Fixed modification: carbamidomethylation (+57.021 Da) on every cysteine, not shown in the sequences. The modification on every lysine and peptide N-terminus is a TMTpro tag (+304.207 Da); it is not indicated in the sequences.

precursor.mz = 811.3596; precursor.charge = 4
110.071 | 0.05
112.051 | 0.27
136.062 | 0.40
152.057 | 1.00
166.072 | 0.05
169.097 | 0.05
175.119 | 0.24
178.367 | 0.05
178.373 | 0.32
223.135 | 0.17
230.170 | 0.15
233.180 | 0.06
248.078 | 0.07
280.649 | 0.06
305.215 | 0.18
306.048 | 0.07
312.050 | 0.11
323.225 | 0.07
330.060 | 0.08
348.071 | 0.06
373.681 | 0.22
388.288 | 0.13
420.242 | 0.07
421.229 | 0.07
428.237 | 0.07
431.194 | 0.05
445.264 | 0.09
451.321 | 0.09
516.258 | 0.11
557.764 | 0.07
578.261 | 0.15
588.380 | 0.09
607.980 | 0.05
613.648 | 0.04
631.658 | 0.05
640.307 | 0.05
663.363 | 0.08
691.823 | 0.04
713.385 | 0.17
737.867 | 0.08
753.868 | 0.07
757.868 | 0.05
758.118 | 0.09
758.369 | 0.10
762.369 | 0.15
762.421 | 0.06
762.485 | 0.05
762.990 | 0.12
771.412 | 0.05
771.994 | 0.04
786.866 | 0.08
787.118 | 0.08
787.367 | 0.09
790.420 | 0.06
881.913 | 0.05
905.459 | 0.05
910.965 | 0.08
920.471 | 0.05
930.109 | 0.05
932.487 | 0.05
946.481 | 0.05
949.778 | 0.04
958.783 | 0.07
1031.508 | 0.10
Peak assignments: y1 (175.119), y4^2 (223.135), y5^2 (280.649), cleaved tag (305.215), y7^2 (373.681), b1 (420.242), y4-17 (428.237), y8^2 (431.194), y4 (445.264), b7-98^2 (516.258), y12-98^2 (578.261), b15^3 (640.307), b9^2 (691.823), parent-98^4 (786.866), parent-98^4 M+1 (787.118), parent-98^4 M+2 (787.367), y19-98^2 (881.913), b15-98^2 (910.965), b16-98^2 (946.481), b7-98 (1031.508)
Best candidate: DGAERES[+79.9663]PRPPAAAEAPAGS[+79.9663]DGEDGGRR 0.90
Modifications: phosphorylation on S7 and phosphorylation on S20 | Formula: C118[13C]7H203N41[15N]2O54P2 | Backbone bonds with an ion: 8 of 27 | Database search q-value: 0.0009 | From protein: La-related protein 1 (Larp1, Q6ZQ58) | Protein's organism: Mus musculus | Neutral mass: 3241.409 Da | Stretches of unproven order: G2-R9, P10-E15, A16-S20, G22-E23, G25-R27

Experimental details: organism=Mus musculus. The sample: material: pancreas tissue; extract: phosphopeptide enrichment (Fe-NTA). The protease here was trypsin. Instrument and fragmentation method: Orbitrap Fusion Lumos, HCD.